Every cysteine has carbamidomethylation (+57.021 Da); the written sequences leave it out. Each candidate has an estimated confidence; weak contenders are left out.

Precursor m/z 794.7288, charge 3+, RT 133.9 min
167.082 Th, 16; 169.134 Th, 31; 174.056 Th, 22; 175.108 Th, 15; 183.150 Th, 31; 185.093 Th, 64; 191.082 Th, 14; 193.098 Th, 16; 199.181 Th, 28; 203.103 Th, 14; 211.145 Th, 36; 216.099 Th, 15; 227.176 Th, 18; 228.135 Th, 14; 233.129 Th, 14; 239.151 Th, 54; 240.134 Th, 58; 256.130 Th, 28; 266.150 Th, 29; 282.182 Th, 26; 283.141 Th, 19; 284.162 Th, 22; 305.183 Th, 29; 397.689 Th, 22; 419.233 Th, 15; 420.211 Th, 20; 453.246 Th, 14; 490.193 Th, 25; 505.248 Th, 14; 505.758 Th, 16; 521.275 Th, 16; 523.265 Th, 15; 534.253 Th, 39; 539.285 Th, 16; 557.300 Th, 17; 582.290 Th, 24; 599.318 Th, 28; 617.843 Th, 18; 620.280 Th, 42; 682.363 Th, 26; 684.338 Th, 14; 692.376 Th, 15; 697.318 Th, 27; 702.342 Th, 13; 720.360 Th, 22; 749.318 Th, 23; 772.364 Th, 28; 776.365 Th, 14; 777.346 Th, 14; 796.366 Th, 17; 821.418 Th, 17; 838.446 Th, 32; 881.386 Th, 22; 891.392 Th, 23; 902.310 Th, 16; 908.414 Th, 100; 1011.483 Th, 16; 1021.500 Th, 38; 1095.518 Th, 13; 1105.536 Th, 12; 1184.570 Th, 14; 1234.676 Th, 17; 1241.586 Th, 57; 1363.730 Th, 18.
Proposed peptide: QKPGQGLEW[+3.9949]IGYINPYNDGTK
Confidence: 90%
PTMs: oxidation to kynurenine on W9
Chemical formula: C107H160N28O34
Bond coverage: 10 of 20
Fragment ions: IN internal = 228.135 | b2-H2O = 239.151 | b2-NH3 = 240.134 | PGQ internal = 283.141 | y3 = 305.183 | y7²⁺ = 397.689 | y4 = 420.211 | PGQGL internal = 453.246 | PYND internal = 490.193 | b9-H2O²⁺ = 505.758 | y5 = 534.253 | PGQGLE internal = 582.290 | b7-NH3 = 692.376 | y6 = 697.318 | y7-H2O = 776.365 | y7-NH3 = 777.346 | b8-NH3 = 821.418 | b8 = 838.446 | y8-NH3 = 891.392 | y8 = 908.414 | y9 = 1021.500 | y10 = 1184.570 | y11 = 1241.586

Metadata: Proteins were subjected to digestion with trypsin. The spectra come from Q Exactive HF, and fragmentation was by HCD.